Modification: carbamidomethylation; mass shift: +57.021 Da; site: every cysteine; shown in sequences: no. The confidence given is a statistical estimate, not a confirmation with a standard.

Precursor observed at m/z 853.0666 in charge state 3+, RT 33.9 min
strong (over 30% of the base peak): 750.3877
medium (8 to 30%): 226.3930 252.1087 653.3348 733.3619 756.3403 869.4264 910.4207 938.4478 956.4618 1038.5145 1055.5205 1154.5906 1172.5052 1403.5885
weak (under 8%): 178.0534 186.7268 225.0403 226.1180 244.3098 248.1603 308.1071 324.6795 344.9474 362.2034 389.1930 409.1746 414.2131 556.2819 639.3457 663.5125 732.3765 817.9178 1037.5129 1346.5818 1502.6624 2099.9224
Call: YLHNNNISVVGSSDFCPPGHNTK, 0.99
Chemical formula: C110H165N33O36S | Calculated mass: 2556.1816 Da | Cleavages seen: 14 of 22 | Peptide ends: one end was not made by the enzyme
Matched peaks: y7 750.3877, y6 653.3348, b8-H2O 938.4478, y13 1403.5885, b6 756.3403, y8 910.4207, b8 956.4618, b9 1055.5205, b10 1154.5906, int HN 252.1087, b7 869.4264, y7-NH3 733.3619, b9-H2O isotope 1038.5145, y10 1172.5052, y7-H2O 732.3765, y3 362.2034, b3 414.2131, y12 1346.5818, b9-H2O 1037.5129, int FC 308.1071, y5 556.2819, y14 1502.6624, y2 248.1603, int PPGH 389.1930

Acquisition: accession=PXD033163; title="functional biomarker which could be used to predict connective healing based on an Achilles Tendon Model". Organism: Homo sapiens. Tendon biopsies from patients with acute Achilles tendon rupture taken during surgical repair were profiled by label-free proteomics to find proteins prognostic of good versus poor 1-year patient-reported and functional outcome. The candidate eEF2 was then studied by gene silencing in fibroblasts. Proteolysis: trypsin. The spectra were recorded with HCD fragmentation.